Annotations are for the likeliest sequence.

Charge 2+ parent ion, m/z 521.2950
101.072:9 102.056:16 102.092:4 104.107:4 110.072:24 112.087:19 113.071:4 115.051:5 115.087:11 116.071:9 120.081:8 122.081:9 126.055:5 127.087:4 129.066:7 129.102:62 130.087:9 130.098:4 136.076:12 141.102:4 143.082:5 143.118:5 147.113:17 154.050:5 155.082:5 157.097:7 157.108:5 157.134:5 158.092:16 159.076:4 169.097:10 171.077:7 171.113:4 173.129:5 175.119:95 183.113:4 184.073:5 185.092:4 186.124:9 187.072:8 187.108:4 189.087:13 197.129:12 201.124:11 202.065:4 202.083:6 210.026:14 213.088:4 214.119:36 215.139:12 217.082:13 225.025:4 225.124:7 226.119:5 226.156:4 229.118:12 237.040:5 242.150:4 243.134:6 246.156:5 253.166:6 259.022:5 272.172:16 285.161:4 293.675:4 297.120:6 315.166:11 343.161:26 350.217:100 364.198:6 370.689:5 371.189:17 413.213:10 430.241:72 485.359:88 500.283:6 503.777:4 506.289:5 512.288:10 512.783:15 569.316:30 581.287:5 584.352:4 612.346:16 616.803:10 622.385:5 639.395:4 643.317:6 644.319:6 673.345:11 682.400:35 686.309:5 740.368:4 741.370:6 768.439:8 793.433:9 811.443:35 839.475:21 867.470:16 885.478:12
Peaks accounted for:
* 175.119 = y1
* 246.156 = y2
* 430.241 = y4
* 293.675 = y5(2+)
* 350.217 = y6(2+)
* 115.051 = b2
* 214.119 = b3
* 343.161 = b4
* 612.346 = b6
* 867.470 = b9
* 157.108 = y1-H2O
* 158.092 = y1-NH3
* 413.213 = y4-NH3
* 569.316 = y5-NH3
* 285.161 = y5-NH3(2+)
* 682.400 = y6-NH3
* 811.443 = y7-NH3
* 186.124 = a3
* 315.166 = a4
* 584.352 = a6
* 839.475 = a9
* 512.288 = parent-H2O(2+)
* 512.783 = parent-NH3(2+)
* 129.102 = int GV-CO
* 157.097 = int GV
* 159.076 = int SA
* 185.092 = int PS
* 201.124 = int VE-CO
* 215.139 = int EI-CO
* 225.124 = int EI-H2O
* 229.118 = int VE
* 243.134 = int EI
* 102.056 = imm. E
* 112.087 = imm. R-NH3
Best candidate: GGVEIRPSAR (prob. 0.99)
Elemental formula: C43H76N16O14
Calculated mass: 1040.5727 Da
Error: +2.6 ppm
Backbone bonds with an ion: 7 of 9
Order taken from the database: P7-S8

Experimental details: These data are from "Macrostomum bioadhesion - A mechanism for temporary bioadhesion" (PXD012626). The sample was taken from Macrostomum lignano. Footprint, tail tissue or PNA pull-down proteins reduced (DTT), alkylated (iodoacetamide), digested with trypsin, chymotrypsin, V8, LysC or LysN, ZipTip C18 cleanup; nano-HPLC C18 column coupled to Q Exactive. Sample details: strain: DV1. Proteolysis was carried out with trypsin. Instrument: Q Exactive; fragmentation: HCD.